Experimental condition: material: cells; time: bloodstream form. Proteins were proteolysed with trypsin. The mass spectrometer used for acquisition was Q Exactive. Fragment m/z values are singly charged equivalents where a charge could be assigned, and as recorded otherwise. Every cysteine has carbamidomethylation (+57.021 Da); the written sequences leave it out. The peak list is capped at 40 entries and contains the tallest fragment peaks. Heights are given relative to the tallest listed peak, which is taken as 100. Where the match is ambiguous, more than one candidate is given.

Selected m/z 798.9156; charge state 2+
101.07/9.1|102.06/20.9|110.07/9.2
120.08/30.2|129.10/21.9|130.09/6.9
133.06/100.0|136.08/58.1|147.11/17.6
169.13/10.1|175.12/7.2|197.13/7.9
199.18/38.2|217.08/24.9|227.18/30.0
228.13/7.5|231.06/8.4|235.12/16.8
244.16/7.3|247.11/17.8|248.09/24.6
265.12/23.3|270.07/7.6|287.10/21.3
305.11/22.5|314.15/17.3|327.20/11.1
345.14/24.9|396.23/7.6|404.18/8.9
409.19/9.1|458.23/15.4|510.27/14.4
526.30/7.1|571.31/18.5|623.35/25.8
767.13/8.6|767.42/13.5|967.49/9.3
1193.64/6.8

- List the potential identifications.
  LISEQPVAQNLVGDN (near certain, 99%)

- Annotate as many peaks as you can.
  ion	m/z
Imm-Q	101.07
Imm-E	102.06
y1	133.06
a2	199.18
b2	227.18
y2-NH3	231.06
y2	248.09
y3-H2O	287.10
y3	305.11
AQN internal	314.15
NLV internal	327.20
SEQ internal	345.14
QPVA internal	396.23
y4	404.18
ISEQ internal	458.23
PVAQN internal	510.27
b5	571.31
b7	767.42
b11	1193.64

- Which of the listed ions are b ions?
  b2, b5, b7 and b11.